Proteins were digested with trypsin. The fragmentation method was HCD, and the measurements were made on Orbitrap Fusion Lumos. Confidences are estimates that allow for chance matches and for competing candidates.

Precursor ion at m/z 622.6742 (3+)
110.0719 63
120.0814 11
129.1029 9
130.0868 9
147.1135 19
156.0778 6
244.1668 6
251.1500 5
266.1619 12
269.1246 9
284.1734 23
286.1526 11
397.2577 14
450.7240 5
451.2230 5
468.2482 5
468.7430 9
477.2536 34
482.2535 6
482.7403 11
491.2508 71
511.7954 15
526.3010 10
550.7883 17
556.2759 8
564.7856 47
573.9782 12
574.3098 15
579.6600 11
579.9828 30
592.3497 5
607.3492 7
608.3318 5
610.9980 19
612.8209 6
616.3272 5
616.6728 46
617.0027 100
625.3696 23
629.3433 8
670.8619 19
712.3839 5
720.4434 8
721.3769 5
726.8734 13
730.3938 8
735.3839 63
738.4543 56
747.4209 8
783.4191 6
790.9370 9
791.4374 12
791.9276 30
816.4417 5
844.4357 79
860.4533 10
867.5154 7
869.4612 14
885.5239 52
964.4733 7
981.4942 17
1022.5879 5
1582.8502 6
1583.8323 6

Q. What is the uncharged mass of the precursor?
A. First m/z − 1.00728, then × 3: 1865.001 Da.

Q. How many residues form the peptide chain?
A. It contains 15 residues.

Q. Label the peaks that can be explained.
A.
| m/z | ion |
|---|---|
| 147.1135 | y1 |
| 284.1734 | y2 |
| 397.2577 | y3 |
| 526.3010 | y4 |
| 625.3696 | y5 |
| 738.4543 | y6 |
| 885.5239 | y7 |
| 1022.5879 | y8 |
| 511.7954 | y8^2+ |
| 790.9370 | y13^2+ |
| 579.6600 | y14^3+ |
| 286.1526 | b2 |
| 629.3433 | b5 |
| 730.3938 | b6 |
| 844.4357 | b7 |
| 981.4942 | b8 |
| 491.2508 | b8^2+ |
| 564.7856 | b9^2+ |
| 670.8619 | b11^2+ |
| 735.3839 | b12^2+ |
| 1582.8502 | b13 |
| 791.9276 | b13^2+ |
| 860.4533 | b14^2+ |
| 129.1029 | y1-H2O |
| 130.0868 | y1-NH3 |
| 266.1619 | y2-H2O |
| 720.4434 | y6-H2O |
| 867.5154 | y7-H2O |
| 269.1246 | b2-NH3 |
| 712.3839 | b6-H2O |
| 964.4733 | b8-NH3 |
| 482.7403 | b8-NH3^2+ |
| 556.2759 | b9-NH3^2+ |
| 612.8209 | b10-NH3^2+ |
| 726.8734 | b12-NH3^2+ |
| 783.4191 | b13-NH3^2+ |
| 816.4417 | a7 |
| 616.6728 | p-H2O^3+ |
| 617.0027 | p-NH3^3+ |
| 251.1500 | int(LH) |
| 110.0719 | imm H |
| 120.0814 | imm F |
| 791.4374 | y13^2+ isotope |

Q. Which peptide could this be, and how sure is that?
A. ERPVFTNHFLVELHK
Certainty: confident, 99%